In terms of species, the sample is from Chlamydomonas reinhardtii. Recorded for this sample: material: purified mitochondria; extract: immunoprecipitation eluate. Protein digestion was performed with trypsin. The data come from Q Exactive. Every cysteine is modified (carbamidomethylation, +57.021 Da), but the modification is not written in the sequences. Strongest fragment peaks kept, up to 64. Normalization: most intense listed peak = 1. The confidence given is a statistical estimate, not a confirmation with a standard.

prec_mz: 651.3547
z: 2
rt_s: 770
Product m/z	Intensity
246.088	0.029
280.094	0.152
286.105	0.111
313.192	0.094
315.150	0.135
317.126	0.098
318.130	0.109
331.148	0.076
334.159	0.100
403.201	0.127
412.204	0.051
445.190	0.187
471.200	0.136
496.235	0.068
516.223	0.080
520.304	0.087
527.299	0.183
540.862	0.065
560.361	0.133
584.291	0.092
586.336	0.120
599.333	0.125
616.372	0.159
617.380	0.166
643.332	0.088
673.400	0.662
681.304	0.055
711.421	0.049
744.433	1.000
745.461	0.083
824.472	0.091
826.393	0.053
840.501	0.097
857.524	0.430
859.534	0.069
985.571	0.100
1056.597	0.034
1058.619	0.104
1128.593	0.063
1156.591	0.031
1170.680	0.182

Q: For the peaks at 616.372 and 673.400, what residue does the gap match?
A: Spacing 57.028 -> glycine (G), residue mass 57.021.

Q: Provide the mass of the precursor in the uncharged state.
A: 1300.695 Da, calculated as (m/z − 1.00728) × 2.

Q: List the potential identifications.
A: MNAQLAGGVKGGAK
Certainty: confident, 99%

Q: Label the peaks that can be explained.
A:
  616.372 y7
  673.400 y8
  744.433 y9
  857.524 y10
  985.571 y11
  1056.597 y12
  1170.680 y13
  246.088 b2
  317.126 b3
  445.190 b4
  840.501 y10-NH3
  520.304 y12-NH3²⁺

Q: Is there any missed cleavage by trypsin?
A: It contains 1, located after K10.